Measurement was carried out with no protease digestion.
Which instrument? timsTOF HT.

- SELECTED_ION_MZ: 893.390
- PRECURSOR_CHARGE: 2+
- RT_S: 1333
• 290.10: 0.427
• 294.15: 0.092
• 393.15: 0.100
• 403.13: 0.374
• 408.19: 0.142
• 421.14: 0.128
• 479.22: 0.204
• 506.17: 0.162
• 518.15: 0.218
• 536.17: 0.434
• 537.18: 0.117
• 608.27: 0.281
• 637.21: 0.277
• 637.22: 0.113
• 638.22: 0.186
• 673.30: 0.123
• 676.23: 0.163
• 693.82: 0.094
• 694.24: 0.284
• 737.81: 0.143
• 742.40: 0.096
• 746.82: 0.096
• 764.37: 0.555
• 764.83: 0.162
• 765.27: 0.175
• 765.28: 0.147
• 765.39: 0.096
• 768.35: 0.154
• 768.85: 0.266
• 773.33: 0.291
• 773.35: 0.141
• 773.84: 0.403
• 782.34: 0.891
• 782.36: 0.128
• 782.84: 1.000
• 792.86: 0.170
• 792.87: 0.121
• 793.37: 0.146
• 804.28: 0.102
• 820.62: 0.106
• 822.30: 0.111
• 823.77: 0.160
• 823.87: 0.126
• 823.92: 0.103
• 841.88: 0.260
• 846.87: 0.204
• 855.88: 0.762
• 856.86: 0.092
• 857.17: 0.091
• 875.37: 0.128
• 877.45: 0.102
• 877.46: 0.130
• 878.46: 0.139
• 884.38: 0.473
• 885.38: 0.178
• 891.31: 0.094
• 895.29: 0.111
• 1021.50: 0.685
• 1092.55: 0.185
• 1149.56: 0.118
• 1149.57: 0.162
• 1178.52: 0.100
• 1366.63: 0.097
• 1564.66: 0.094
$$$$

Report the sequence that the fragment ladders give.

The precursor ion at m/z 893.390 carries charge 2+, so its neutral mass is 1784.765 Da.

Series: y; read from: C-terminus; start: water plus a proton (19.018):
y(n) 294.15: +275.13 = a gap (could be F + Q, or K + M(+15.99), in either order)
y(n) 408.19: +114.04 = a mass that would fit N, or G + G
y(n) 479.22: +71.03 = A
y(n) 608.27: +129.05 = E
y(n) 764.37: +156.10 = R
y(n) 877.45: +113.08 = L/I
y(n) 1021.50: +144.05 = a gap (could be G + S, in either order)
y(n) 1092.55: +71.05 = A
y(n) 1149.57: +57.02 = G
The whole peptide (MH+) lies 636.20 above the last y ion, matching an unassigned stretch

With a proton (1.007) as the starting point, the b ladder from the N-terminus reads:
b(n) 290.10: +289.09 = a gap (could be C + W, in either order)
b(n) 421.14: +131.04 = M
b(n) 536.17: +115.03 = D
b(n) 637.21: +101.04 = T
b(n) 694.24: +57.03 = G
b(n) 765.28: +71.04 = A
b(n) 822.30: +57.02 = G
b(n) 1178.52: +356.22 = an unassigned stretch

Across the two ladders, b 822.30 to the complement of y 877.45: 87.03 = S

These steps get as far as (289.09 Da)MDTGAGSLREA(114.04 Da)(275.13 Da), leaving the gaps open. L is written for L/I.

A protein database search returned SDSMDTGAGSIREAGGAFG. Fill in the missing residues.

Gap 289.09 -> SDS (289.091)
Gap 114.04 -> GG (114.043)
Gap 275.13 -> AFG (275.127)
Whole peptide: calculated 1784.764 Da, measured 1784.765.

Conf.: very strong
Peak identities: 290.10: b3 | 294.15: y3 | 393.15: a4 | 403.13: b4-H2O | 408.19: y5 | 421.14: b4 | 479.22: y6 | 518.15: b5-H2O | 536.17: b5 | 608.27: y7 | 637.21: b6 | 676.23: b7-H2O | 694.24: b7 | 737.81: b16-H2O++ | 746.82: b16++ | 764.37: y8 | 765.28: b8 | 773.33: b17-H2O++ | 773.84: b17-NH3++ | 782.34: b17++ | 782.84: b17++ 13C | 804.28: b9-H2O | 822.30: b9 | 846.87: b18-H2O++ | 855.88: b18++ | 877.45: y9 | 884.38: precursor-H2O++ | 891.31: b10-H2O | 1021.50: y11 | 1092.55: y12 | 1149.57: y13 | 1178.52: b12